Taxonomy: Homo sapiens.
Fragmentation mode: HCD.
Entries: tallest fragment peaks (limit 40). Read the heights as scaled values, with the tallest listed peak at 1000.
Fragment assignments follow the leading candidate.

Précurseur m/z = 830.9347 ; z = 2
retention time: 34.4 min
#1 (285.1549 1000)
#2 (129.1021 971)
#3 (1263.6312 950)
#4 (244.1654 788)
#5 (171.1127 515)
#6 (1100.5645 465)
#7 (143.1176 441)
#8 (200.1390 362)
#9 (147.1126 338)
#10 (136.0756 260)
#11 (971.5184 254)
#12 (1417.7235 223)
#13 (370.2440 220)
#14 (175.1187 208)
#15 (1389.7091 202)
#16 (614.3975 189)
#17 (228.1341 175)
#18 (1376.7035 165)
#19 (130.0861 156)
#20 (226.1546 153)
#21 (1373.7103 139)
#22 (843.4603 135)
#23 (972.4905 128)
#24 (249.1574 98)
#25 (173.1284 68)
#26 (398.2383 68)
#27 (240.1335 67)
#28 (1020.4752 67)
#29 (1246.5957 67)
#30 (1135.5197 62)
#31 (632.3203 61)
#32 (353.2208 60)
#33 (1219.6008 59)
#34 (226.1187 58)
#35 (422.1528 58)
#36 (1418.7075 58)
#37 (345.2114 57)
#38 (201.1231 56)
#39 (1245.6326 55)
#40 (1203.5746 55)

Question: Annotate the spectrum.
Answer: y1 = 147.1126, y2 = 244.1654, y3 = 345.2114, y5 = 614.3975, y7 = 843.4603, y8 = 971.5184, y9 = 1100.5645, y10 = 1263.6312, y10++ = 632.3203, y11 = 1376.7035, b2 = 171.1127, b3 = 285.1549, b4 = 398.2383, b10 = 1203.5746, y1-H2O = 129.1021, y1-NH3 = 130.0861, y2-H2O = 226.1546, y10-H2O = 1245.6326, y10-NH3 = 1246.5957, a2 = 143.1176, a4 = 370.2440, int. LN-CO = 200.1390, int. LN = 228.1341, immonium Y = 136.0756

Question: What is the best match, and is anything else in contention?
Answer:
1. GLNIYEQNDRLTPK (99%)

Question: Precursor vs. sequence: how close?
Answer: From the calculated m/z, 830.9363, an error of -1.9 ppm follows.

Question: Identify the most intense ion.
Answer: m/z: 285.1549 | Ion: b3 | Description: the first 3 residues (GLN), charge 1+

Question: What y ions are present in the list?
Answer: y1, y2, y3, y5, y7, y8, y9, y10 and y11.